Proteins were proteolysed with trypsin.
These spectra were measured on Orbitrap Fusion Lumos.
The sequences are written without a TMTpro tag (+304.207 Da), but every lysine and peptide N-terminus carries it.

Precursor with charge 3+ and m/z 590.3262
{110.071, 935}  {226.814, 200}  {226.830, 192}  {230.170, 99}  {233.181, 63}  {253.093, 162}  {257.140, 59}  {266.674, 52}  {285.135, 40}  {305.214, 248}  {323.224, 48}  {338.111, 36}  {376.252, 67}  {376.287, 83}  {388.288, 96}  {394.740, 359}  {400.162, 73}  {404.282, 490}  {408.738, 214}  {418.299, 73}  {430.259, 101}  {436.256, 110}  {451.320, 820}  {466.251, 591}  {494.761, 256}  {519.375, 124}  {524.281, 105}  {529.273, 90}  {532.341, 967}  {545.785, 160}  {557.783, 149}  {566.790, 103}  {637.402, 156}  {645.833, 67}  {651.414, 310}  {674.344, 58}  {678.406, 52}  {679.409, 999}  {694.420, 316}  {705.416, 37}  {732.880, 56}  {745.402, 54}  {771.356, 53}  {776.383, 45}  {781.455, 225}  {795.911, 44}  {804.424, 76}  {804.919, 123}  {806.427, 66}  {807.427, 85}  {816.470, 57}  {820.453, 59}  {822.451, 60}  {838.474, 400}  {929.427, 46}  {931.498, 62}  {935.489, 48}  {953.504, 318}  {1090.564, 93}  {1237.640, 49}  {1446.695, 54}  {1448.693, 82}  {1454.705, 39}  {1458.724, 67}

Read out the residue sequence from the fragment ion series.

Precursor m/z 590.3262, charge 3+, neutral mass 1767.957 Da.

y series (read from the C-terminus; start 19.018, water plus a proton):
y1 451.320: +432.302 = K(+304.21)
y2 637.402: +186.082 = W
y3 694.420: +57.018 = G
y4 781.455: +87.035 = S
y5 838.474: +57.019 = G
y6 953.504: +115.030 = D
y7 1090.564: +137.060 = H
y8 1237.640: +147.076 = F
The gap from the last y ion to the whole peptide (MH+) is 531.32, which corresponds to a mass that would fit L/I + N, or Q + V, after taking off the terminal +304.21

b series from the N-terminal end, starting value H+ (1.007):
b1 404.282: +403.275 = V with the terminal +304.21
b2 532.341: +128.059 = Q
b3 679.409: +147.068 = F
b4 816.470: +137.061 = H
b5 931.498: +115.028 = D

The spectrum matches VQFHDGSGWK, whose calculated mass is 1767.955 Da.

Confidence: 99%
Annotation:
110.071: immonium H
253.093: int. HD
257.140: int. FH-CO
285.135: int. FH
305.214: intact tag
376.287: a1
400.162: int. FHD
404.282: b1
408.738: b4++
451.320: y1
466.251: b5++
494.761: b6++
529.273: b7-H2O++
532.341: b2
545.785: y7++
557.783: b8-H2O++
566.790: b8++
637.402: y2
651.414: a3
674.344: y9-H2O++
679.409: b3
694.420: y3
781.455: y4
816.470: b4
838.474: y5
931.498: b5
935.489: y6-H2O
953.504: y6
1090.564: y7
1237.640: y8